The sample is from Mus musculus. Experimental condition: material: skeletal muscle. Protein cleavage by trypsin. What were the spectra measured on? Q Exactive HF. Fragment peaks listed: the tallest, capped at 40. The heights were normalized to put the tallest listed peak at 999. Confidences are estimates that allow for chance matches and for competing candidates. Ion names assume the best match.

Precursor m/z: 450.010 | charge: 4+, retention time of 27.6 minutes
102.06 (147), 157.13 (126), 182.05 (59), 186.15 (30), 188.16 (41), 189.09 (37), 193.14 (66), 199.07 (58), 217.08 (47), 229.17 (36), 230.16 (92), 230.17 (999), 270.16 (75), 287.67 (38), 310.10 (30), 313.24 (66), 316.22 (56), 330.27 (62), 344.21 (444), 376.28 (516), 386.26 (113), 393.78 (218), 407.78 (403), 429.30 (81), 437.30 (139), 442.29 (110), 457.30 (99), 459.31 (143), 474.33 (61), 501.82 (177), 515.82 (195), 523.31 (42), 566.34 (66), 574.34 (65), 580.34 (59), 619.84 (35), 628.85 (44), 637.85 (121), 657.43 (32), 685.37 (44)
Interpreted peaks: {"y1": 376.28, "y2": 523.31, "b1": 344.21, "b2": 457.30, "b3++": 407.78, "b5++": 515.82, "b6++": 580.34, "b7++": 637.85, "y2-CH4SO": 459.31, "y3-CH4SO": 574.34, "b4-H2O++": 442.29, "b7-H2O++": 628.85, "a1": 316.22, "a2": 429.30, "int(SE-CO)": 189.09, "int(SE-H2O)": 199.07, "int(SE)": 217.08, "imm. E": 102.06, "tag ion": 230.17}
What it could be: {"(+229.16)-NLK(+229.16)SEEDM(+15.99)K(+229.16)": "99%"}
PTMs: a TMT 6/10/11-plex tag on the N-terminus, a TMT 6/10/11-plex tag on K3, oxidation on M8 and a TMT 6/10/11-plex tag on K9 | Calculated mass: 1795.9958 Da | Intensity explained: 70% | Bond coverage: 7 of 8 | Precursor neutral mass: 1796.011 Da